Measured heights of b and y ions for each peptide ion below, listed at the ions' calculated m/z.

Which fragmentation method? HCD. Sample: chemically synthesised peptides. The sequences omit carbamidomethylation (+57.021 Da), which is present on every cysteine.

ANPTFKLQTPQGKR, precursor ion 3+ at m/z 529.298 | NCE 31
  (175.119,8.9) y1
  (186.087,32.5) b2
  (283.140,0.9) b3
  (293.177,18.2) y5²⁺
  (303.214,0.7) y2
  (343.701,3.4) y6²⁺
  (360.235,4.8) y3
  (384.188,0.6) b4
  (407.730,1.2) y7²⁺
  (450.751,0.3) b8²⁺
  (464.272,5.2) y8²⁺
  (488.294,4.2) y4
  (501.274,1.2) b9²⁺
  (528.320,10.4) y9²⁺
  (585.347,34.3) y5
  (601.854,26.4) y10²⁺
  (652.378,27.1) y11²⁺
  (686.394,12.6) y6
  (700.904,100.0) y12²⁺
  (706.388,0.5) b13²⁺
  (757.926,0.9) y13²⁺
  (772.435,1.0) b7
  (814.453,11.3) y7
  (927.537,10.1) y8
  (1055.632,2.1) y9
  (1202.700,1.2) y10

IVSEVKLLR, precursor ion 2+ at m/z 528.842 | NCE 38
  (175.119,18.2) y1
  (213.160,12.1) b2
  (265.195,0.5) y4²⁺
  (288.203,4.7) y2
  (300.192,2.0) b3
  (314.729,3.8) y5²⁺
  (379.250,0.8) y6²⁺
  (401.287,9.8) y3
  (422.766,18.5) y7²⁺
  (429.234,1.1) b4
  (472.300,7.9) y8²⁺
  (528.303,5.1) b5
  (529.382,22.8) y4
  (628.450,22.9) y5
  (656.398,0.9) b6
  (757.493,11.6) y6
  (769.482,0.6) b7
  (844.525,100.0) y7
  (943.594,18.1) y8

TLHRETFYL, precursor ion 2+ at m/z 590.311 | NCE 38
  (132.102,51.6) y1
  (215.139,30.4) b2
  (295.165,57.8) y2
  (319.174,28.2) b5²⁺
  (352.198,27.1) b3
  (369.698,46.6) b6²⁺
  (443.233,16.7) b7²⁺
  (508.299,28.1) b4
  (637.342,25.0) b5
  (738.389,91.5) b6
  (828.425,33.3) y6
  (885.458,100.0) b7
  (965.484,90.6) y7
  (1048.521,19.3) b8

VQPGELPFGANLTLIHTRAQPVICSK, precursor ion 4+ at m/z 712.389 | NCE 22
  (147.113,0.4) y1
  (228.134,40.6) b2
  (382.208,0.4) b4
  (580.316,0.4) y10²⁺
  (624.335,1.9) b6
  (648.846,1.4) y11²⁺
  (703.381,2.1) y6
  (705.388,1.3) y12²⁺
  (741.740,11.7) y20³⁺
  (761.930,1.0) y13²⁺
  (779.435,3.1) y21³⁺
  (812.454,3.5) y14²⁺
  (822.449,0.5) y22³⁺
  (841.456,1.0) y23³⁺
  (868.456,2.2) b8
  (873.807,100.0) y24³⁺
  (926.017,0.9) y16²⁺
  (990.046,1.0) y18²⁺
  (996.515,0.6) b10
  (1112.107,6.0) y20²⁺